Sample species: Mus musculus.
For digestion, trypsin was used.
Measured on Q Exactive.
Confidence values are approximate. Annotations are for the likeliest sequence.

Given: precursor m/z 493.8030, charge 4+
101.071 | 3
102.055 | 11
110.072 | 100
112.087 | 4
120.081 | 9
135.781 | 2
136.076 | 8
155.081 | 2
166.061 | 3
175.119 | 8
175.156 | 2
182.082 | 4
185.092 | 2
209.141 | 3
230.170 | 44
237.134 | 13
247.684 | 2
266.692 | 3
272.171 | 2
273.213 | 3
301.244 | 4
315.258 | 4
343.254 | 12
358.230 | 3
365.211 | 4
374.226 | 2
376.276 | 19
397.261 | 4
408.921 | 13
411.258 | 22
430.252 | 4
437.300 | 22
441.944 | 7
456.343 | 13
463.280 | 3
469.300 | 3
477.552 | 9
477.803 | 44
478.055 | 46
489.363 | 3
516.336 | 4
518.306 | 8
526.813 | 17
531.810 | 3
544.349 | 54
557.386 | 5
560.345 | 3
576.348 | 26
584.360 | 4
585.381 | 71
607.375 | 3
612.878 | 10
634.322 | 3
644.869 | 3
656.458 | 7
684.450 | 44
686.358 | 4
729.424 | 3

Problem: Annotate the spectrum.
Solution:
376.276	y1 +K(tmt)
469.300	y4++ +K(tmt)GM(ox)
526.813	y5++ +D
576.348	y6++ +V
430.252	y7+++ +H
463.280	y8+++ +V
343.254	b1 +(tmt)-I
456.343	b2 +L
585.381	b3 +E
684.450	b4 +V
411.258	b5++ +H
518.306	b7++ +VD
516.336	y3-CH4SO
437.300	y4-CH4SO++
544.349	y6-CH4SO++
315.258	a1
557.386	a3
656.458	a4
477.803	precursor-CH4SO++++
209.141	internal VH-CO
237.134	internal VH
102.055	immonium E
110.072	immonium H
230.170	tag ion
478.055	precursor-CH4SO++++ isotope

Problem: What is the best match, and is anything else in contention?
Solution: (tmt)-ILEVHVDK(tmt)GM(ox)K(tmt)
ID confidence: high

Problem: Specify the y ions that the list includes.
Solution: y1, y4, y5, y6, y7 and y8.

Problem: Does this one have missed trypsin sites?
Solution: 1, located after K8.

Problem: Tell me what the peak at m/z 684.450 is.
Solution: m/z 684.450 = b4; the first 4 residues (ILEV), charge 1+.

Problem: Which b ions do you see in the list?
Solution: b1, b2, b3, b4, b5 and b7.